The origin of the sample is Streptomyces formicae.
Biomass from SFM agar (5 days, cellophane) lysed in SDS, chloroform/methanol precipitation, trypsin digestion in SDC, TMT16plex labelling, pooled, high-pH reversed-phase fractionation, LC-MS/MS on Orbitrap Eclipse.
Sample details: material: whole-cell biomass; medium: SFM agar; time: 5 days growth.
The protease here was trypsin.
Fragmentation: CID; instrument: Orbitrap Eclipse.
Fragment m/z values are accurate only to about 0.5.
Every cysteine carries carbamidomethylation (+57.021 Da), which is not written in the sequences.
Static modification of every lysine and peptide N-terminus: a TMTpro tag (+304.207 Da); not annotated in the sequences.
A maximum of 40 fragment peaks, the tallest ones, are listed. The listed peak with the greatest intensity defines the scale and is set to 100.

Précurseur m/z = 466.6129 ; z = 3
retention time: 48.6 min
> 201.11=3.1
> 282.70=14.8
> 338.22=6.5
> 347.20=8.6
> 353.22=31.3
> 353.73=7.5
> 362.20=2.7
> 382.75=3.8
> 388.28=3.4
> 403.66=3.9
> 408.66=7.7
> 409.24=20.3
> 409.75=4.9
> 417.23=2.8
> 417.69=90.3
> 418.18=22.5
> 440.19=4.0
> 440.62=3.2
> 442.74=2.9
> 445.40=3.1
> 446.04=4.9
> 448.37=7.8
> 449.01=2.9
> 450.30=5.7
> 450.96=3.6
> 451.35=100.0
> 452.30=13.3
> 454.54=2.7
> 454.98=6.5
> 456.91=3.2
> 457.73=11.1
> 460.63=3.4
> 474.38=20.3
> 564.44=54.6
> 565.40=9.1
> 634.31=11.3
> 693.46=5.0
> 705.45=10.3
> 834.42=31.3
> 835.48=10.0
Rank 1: GTGNAELK
Match confidence: 0.99
Modifications: only the fixed ones; Elemental formula: C48[13C]14H106N12[15N]4O19; Precursor error: -0.2 ppm; Explained intensity: 74%; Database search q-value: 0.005; Species: Streptomyces formicae
Explained peaks: 282.70 is y_2++, 347.20 is y_3++, 353.22 is b_5++, 362.20 is b_1, 382.75 is y_4++, 417.69 is b_6++, 451.35 is y_1, 452.30 is y_1 13C, 474.38 is b_7++, 564.44 is y_2, 565.40 is y_2 13C, 634.31 is b_4, 693.46 is y_3, 705.45 is b_5, 834.42 is b_6, 835.48 is b_6 13C